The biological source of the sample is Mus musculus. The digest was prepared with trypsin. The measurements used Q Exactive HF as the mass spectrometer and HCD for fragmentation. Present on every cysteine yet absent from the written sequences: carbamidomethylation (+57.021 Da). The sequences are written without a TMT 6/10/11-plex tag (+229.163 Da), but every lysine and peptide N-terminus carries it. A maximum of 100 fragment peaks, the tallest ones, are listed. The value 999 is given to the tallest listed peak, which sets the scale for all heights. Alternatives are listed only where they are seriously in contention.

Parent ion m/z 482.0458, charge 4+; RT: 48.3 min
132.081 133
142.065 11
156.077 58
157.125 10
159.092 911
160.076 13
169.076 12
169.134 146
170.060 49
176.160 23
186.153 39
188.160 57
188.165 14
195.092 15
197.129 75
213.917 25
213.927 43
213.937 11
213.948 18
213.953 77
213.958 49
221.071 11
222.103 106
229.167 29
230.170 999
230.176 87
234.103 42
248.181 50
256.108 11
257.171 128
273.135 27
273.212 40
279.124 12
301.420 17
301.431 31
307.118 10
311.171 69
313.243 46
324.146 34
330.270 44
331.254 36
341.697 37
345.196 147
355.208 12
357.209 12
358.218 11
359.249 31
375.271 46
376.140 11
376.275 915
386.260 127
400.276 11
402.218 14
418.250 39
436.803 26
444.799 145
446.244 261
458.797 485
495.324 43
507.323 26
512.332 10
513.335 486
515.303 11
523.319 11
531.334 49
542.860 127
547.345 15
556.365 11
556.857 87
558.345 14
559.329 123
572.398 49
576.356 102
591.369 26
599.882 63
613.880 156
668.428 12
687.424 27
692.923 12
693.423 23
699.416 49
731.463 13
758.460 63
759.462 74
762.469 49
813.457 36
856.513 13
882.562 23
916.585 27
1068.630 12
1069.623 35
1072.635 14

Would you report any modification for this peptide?
No reportable modification.

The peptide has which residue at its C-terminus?
Lysine [K].

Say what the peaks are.
  159.092 Imm-W
  169.134 internal-PV-CO
  197.129 internal-PV
  230.170 intact tag
  257.171 y2++
  311.171 internal-PVN
  324.146 internal-WH
  341.697 y3-NH3++
  345.196 b1
  359.249 y1-NH3
  376.275 y1
  418.250 a2
  446.244 b2
  458.797 b4++
  495.324 y2-H2O
  507.323 b5++
  513.335 y2
  531.334 a3
  556.857 b6++
  559.329 b3
  572.398 internal-TIK
  613.880 b7++
  668.428 internal-KPVN
  699.416 y3
  813.457 y4
  916.585 b4

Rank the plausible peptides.
DTIKPVNWHK
Probability correct: 99%

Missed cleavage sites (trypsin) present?
No missed sites.

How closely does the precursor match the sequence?
The calculated m/z equals 482.0449; accordingly, the error equals +2.0 ppm.